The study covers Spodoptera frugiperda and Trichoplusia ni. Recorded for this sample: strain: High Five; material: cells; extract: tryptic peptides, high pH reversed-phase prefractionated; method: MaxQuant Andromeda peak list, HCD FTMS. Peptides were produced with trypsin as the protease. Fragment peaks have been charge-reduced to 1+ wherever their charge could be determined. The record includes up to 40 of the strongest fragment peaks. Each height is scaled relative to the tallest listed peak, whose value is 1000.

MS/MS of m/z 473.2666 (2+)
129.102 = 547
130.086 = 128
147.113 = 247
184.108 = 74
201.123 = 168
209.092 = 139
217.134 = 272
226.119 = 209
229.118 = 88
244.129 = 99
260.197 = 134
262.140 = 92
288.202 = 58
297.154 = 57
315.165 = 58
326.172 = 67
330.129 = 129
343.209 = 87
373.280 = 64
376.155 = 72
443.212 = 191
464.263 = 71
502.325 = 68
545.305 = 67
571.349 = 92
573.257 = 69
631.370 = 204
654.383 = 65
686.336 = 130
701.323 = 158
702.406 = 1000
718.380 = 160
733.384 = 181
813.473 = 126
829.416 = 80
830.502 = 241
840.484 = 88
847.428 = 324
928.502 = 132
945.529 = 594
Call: DKAEEILK 50%; or DKAEELLK 50%
Mass alone cannot separate the I and L versions.
Precursor neutral mass: 944.519 Da
What each peak is (top candidate): {"129.102": "y1-H2O", "130.086": "y1-NH3", "147.113": "y1", "226.119": "b2-H2O", "244.129": "b2", "260.197": "y2", "297.154": "b3-H2O", "315.165": "b3", "330.129": "internal-AEE", "373.280": "y3", "443.212": "internal-AEEI", "464.263": "p-H2O++", "502.325": "y4", "573.257": "b5", "631.370": "y5", "686.336": "b6", "702.406": "y6", "813.473": "y7-NH3", "830.502": "y7", "945.529": "p"}